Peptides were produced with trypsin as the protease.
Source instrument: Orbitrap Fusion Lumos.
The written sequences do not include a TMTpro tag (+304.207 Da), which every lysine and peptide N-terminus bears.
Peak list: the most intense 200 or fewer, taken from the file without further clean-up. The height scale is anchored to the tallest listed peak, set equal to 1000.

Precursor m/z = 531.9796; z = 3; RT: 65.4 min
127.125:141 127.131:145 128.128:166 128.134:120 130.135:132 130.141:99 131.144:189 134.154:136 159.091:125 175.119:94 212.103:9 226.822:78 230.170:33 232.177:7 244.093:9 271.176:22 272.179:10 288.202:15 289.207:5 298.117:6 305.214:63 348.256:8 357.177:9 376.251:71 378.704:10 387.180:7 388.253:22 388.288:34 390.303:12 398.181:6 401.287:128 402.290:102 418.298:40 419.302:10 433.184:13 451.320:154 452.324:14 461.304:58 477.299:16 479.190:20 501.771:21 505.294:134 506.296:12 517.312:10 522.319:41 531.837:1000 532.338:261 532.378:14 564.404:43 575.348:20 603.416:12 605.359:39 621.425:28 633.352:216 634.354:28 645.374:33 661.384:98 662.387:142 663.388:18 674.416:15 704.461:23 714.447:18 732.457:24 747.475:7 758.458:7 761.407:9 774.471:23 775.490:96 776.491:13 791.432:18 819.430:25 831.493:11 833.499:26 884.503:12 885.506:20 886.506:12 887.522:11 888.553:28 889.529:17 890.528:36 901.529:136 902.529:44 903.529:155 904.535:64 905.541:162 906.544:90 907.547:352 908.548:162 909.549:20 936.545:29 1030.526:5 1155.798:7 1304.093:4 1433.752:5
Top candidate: AEQWAT[Dehydrated]GLK
Probability: 90%
Close rivals: nothing close
Theoretical neutral mass: 1592.9172 Da
Intensity explained: 36%
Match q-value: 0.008
Order not shown by the fragments: none
Assigned peaks: 451.320 y1+ +K, 564.404 y2+ +L, 621.425 y3+ +G, 704.461 y4+ +T[Dehydrated], 388.253 y5++ +A, 376.251 b1+ +A, 505.294 b2+ +E, 633.352 b3+ +Q, 819.430 b4+ +W, 1030.526 b7+ +AT[Dehydrated]G, 603.416 y3-H2O+, 348.256 a1+, 477.299 a2+, 605.359 a3+, 791.432 a4+, 212.103 int AT[Dehydrated]G, 398.181 int WAT[Dehydrated]G, 159.091 Imm-W, 305.214 whole tag, 127.125 reporter ion, 127.131 reporter ion, 128.128 reporter ion, 128.134 reporter ion, 130.135 reporter ion, 130.141 reporter ion, 131.144 reporter ion, 134.154 reporter ion, 452.324 y1+ iso1, 506.296 b2+ iso1, 634.354 b3+ iso1